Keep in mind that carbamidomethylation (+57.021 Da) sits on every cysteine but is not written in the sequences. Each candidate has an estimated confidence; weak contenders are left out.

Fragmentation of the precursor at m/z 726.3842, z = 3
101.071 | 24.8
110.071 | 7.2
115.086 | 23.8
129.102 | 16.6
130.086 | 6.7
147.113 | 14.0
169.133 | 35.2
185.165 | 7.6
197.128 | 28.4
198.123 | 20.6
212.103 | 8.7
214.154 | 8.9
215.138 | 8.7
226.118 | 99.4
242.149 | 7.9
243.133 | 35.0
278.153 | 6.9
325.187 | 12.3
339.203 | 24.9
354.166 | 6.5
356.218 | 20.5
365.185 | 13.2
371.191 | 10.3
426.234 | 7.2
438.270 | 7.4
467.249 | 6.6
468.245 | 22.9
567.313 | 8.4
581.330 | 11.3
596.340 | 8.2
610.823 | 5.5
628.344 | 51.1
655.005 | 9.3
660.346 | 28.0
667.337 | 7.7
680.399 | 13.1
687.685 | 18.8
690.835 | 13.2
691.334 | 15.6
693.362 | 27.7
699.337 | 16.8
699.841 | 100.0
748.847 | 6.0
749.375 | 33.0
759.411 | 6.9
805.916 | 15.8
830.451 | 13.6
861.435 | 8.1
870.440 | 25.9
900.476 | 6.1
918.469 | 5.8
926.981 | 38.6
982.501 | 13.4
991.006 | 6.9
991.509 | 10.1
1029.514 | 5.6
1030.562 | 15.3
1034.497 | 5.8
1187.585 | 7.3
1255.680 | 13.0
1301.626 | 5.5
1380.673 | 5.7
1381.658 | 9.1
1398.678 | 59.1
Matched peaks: 147.113 -> y1 +K; 278.153 -> y2 +M; 365.185 -> y3 +S; 900.476 -> y7; 1029.514 -> y8 +E; 1187.585 -> y10 +SA; 1301.626 -> y11 +N; 1398.678 -> y12 +P; 699.841 -> y12 2+; 749.375 -> y13 2+ +V; 805.916 -> y14 2+ +I; 870.440 -> y15 2+ +E; 926.981 -> y16 2+ +L; 991.006 -> y17 2+ +Q; 693.362 -> y18 3+ +P; 197.128 -> b2 +VP; 325.187 -> b3 +Q; 438.270 -> b4 +L; 567.313 -> b5 +E; 680.399 -> b6 +I; 129.102 -> y1-H2O; 130.086 -> y1-NH3; 1380.673 -> y12-H2O; 1381.658 -> y12-NH3; 690.835 -> y12-H2O 2+; 691.334 -> y12-NH3 2+; 861.435 -> y15-H2O 2+; 918.469 -> y16-NH3 2+; 982.501 -> y17-NH3 2+; 169.133 -> a2; 198.123 -> internal PQ-CO; 212.103 -> internal PN; 214.154 -> internal QL-CO; 215.138 -> internal LE-CO; 226.118 -> internal PQ; 242.149 -> internal QL; 243.133 -> internal LE; 339.203 -> internal PQL; 356.218 -> internal LEI; 371.191 -> internal QLE; 468.245 -> internal PQLE; 581.330 -> internal PQLEI; 101.071 -> imm. Q; 110.071 -> imm. H; 991.509 -> y17 2+ isotope
Call: VPQLEIVPNSAEERLHSMK (0.99)
Theoretical neutral mass: 2176.1310 Da; Matched intensity: 77%; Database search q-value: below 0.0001; Neutral mass: 2176.131 Da; Order not shown by the fragments: S10-A11, E13-H16

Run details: Taxonomy: Homo sapiens. Metaproteomes of ancient human teeth from historic sites were characterised by shotgun proteomics to identify human and microbial proteins and their origins. Several teeth were each analysed as multiple sub-samples, using an iterative database search strategy. Sample conditions: material: ancient tooth. Proteolytic enzyme: trypsin. Instrument for these spectra: Orbitrap Exploris 480.